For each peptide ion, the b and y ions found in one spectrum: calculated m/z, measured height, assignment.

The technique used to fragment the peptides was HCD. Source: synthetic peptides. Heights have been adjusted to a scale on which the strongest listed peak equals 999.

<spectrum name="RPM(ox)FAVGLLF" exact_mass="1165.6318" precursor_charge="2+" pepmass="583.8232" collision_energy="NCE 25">
<mz>166.086 254.161 279.170 310.155 359.689 388.200 392.254 444.742 449.276 501.284 548.344 619.302 718.370 775.392 888.476 1001.560</mz>
<intensity>164 5 325 3 9 92 5 189 7 78 5 20 67 304 999 211</intensity>
<ann>"y1" "b2" "y2" "b5(2+)" "b6(2+)" "b7(2+)" "y3" "b8(2+)" "y4" "b9(2+)" "y5" "b5" "b6" "b7" "b8" "b9"</ann>
</spectrum>

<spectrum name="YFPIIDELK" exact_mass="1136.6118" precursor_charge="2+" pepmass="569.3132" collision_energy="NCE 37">
<mz>147.113 260.197 311.139 389.239 408.192 414.247 487.781 504.266 617.350 730.435 827.487 974.556</mz>
<intensity>255 404 127 217 8 383 6 427 999 461 818 18</intensity>
<ann>"y1" "y2" "b2" "y3" "b3" "y7(2+)" "y8(2+)" "y4" "y5" "y6" "y7" "y8"</ann>
</spectrum>

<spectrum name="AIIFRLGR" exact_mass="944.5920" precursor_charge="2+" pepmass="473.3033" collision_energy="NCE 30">
<mz>175.119 185.128 232.140 251.166 298.213 324.701 345.224 381.243 437.785 445.281 501.326 601.382 648.394 714.466 761.478 771.488</mz>
<intensity>649 999 129 46 221 144 337 465 277 25 75 185 311 49 350 349</intensity>
<ann>"y1" "b2" "y2" "y4(2+)" "b3" "y5(2+)" "y3" "y6(2+)" "y7(2+)" "b4" "y4" "b5" "y5" "b6" "y6" "b7"</ann>
</spectrum>

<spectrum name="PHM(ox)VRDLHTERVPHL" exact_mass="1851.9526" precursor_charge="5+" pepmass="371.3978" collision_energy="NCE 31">
<mz>132.102 235.119 269.161 330.182 366.214 367.877 375.716 376.679 406.219 426.240 433.221 463.567 491.276 494.770 496.589 750.426 851.473</mz>
<intensity>989 999 417 462 299 401 136 662 153 630 121 377 218 452 299 160 118</intensity>
<ann>"y1" "b2" "y2" "y8(3+)" "y3" "y9(3+)" "y6(2+)" "b6(2+)" "y10(3+)" "y7(2+)" "b7(2+)" "b11(3+)" "y12(3+)" "y8(2+)" "b12(3+)" "y6" "y7"</ann>
</spectrum>

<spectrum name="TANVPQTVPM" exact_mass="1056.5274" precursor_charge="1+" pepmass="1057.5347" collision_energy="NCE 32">
<mz>247.111 287.135 386.203 672.339 712.362 811.431</mz>
<intensity>390 999 843 331 826 772</intensity>
<ann>"y2" "b3" "b4" "y6" "b7" "b8"</ann>
</spectrum>

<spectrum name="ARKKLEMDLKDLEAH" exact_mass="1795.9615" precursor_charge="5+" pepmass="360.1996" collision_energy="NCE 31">
<mz>156.077 227.114 228.146 242.671 286.506 299.213 324.848 356.156 356.240 356.685 363.735 413.227 429.255 443.583 469.241 470.740 481.278 484.335 486.768 543.310 584.267 597.419 607.358 664.871 712.362 726.462 972.530</mz>
<intensity>999 366 55 54 9 79 13 99 66 120 184 68 88 135 86 57 24 67 139 86 191 29 16 38 59 27 21</intensity>
<ann>"y1" "y2" "b2" "b4(2+)" "b7(3+)" "b5(2+)" "b8(3+)" "y3" "b3" "y6(2+)" "b6(2+)" "y7(2+)" "b7(2+)" "b11(3+)" "y4" "y8(2+)" "b12(3+)" "b4" "b8(2+)" "b9(2+)" "y5" "b5" "b10(2+)" "b11(2+)" "y6" "b6" "b8"</ann>
</spectrum>

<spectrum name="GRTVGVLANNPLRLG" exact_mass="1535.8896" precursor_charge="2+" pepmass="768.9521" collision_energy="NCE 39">
<mz>189.123 214.130 315.178 342.214 345.224 458.309 471.267 491.775 555.361 570.336 669.404 674.894 683.420 754.457 783.447 854.484 868.500 967.568 982.543 1066.637 1123.658 1222.727 1323.774</mz>
<intensity>116 481 267 130 229 112 169 161 525 427 161 369 397 298 397 553 479 786 999 281 981 331 415</intensity>
<ann>"y2" "b2" "b3" "b7(2+)" "y3" "y4" "b5" "b10(2+)" "y5" "b6" "y6" "b13(2+)" "b7" "b8" "y7" "y8" "b9" "y9" "b10" "y10" "y11" "y12" "y13"</ann>
</spectrum>

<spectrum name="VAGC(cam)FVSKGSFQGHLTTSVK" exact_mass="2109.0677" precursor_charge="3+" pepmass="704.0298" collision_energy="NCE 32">
<mz>147.113 171.113 228.134 388.165 535.309 631.330 738.894 788.428 842.473 861.962 889.438 941.978 970.488 1006.007 1261.654</mz>
<intensity>999 726 309 252 303 329 918 356 464 770 262 307 756 791 622</intensity>
<ann>"y1" "b2" "b3" "b4" "y5" "y12(2+)" "y14(2+)" "y15(2+)" "y8" "y16(2+)" "b17(2+)" "y17(2+)" "y18(2+)" "y19(2+)" "y12"</ann>
</spectrum>

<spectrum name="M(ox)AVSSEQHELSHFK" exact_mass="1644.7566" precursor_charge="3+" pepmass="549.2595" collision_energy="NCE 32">
<mz>147.113 219.080 294.181 316.182 318.148 431.240 449.233 518.272 577.783 621.299 631.356 664.815 714.349 749.868 760.399 897.458</mz>
<intensity>235 372 297 61 246 56 105 96 101 287 143 999 434 205 269 236</intensity>
<ann>"y1" "b2" "y2" "y5(2+)" "b3" "y3" "y7(2+)" "y4" "y9(2+)" "y10(2+)" "y5" "y11(2+)" "y12(2+)" "y13(2+)" "y6" "y7"</ann>
</spectrum>